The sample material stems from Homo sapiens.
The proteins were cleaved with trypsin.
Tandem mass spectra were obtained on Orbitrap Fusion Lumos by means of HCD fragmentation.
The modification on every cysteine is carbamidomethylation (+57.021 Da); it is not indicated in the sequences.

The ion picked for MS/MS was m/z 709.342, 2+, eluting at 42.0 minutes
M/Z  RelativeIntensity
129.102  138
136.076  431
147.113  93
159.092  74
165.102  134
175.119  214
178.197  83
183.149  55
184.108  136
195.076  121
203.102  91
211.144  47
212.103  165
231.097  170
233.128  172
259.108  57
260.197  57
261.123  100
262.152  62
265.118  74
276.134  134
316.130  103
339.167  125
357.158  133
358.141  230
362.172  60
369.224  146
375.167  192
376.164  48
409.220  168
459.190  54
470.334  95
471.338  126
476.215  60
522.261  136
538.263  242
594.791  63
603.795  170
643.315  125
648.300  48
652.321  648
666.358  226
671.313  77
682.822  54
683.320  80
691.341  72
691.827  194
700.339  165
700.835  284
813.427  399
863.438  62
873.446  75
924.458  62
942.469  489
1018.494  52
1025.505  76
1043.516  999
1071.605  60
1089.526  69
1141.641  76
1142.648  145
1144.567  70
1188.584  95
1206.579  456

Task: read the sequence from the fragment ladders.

The precursor sits at m/z 709.342 with charge 2+, so the neutral mass is 1416.669 Da.

y series | from C-terminus | start H2O + H+ (19.018):
y1 175.119: +156.101 = R
y2 262.152: +87.033 = S
y3 409.220: +147.068 = F
y4 538.263: +129.043 = E
y5 666.358: +128.095 = K
y6 813.427: +147.069 = F
y7 942.469: +129.042 = E
y8 1043.516: +101.047 = T
y9 1206.579: +163.063 = Y
Subtracting the last y ion from MH+: 211.10 = a gap consistent with N + P

Reading the b ions from the N-terminus, with a proton (1.007) as the start:
b2 212.103: +211.096 = a gap consistent with N + P
b3 375.167: +163.064 = Y
b4 476.215: +101.048 = T

The steps fix [211.096]YTEFKEFSR, where a mass stands for residues that they leave open.

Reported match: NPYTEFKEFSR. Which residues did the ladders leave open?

NP accounts for the 211.096 gap (calc. 211.096).
The whole peptide comes to 1416.667 Da, against 1416.669 measured.

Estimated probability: 0.99
Annotated peaks: 136.076 -> imm. Y, 175.119 -> y1+, 184.108 -> a2+, 195.076 -> b2-NH3+, 203.102 -> TE-CO internal, 212.103 -> b2+, 231.097 -> TE internal, 233.128 -> PY-CO internal, 261.123 -> PY internal, 262.152 -> y2+, 265.118 -> YT internal, 357.158 -> b3-H2O+, 358.141 -> b3-NH3+, 362.172 -> PYT internal, 375.167 -> b3+, 409.220 -> y3+, 459.190 -> b4-NH3+, 476.215 -> b4+, 522.261 -> y8++, 538.263 -> y4+, 594.791 -> y9-H2O++, 603.795 -> y9++, 643.315 -> y10-H2O++, 652.321 -> y10++, 666.358 -> y5+, 700.339 -> parent-H2O++, 700.835 -> parent-NH3++, 813.427 -> y6+, 924.458 -> y7-H2O+, 942.469 -> y7+, 1025.505 -> y8-H2O+, 1043.516 -> y8+, 1206.579 -> y9+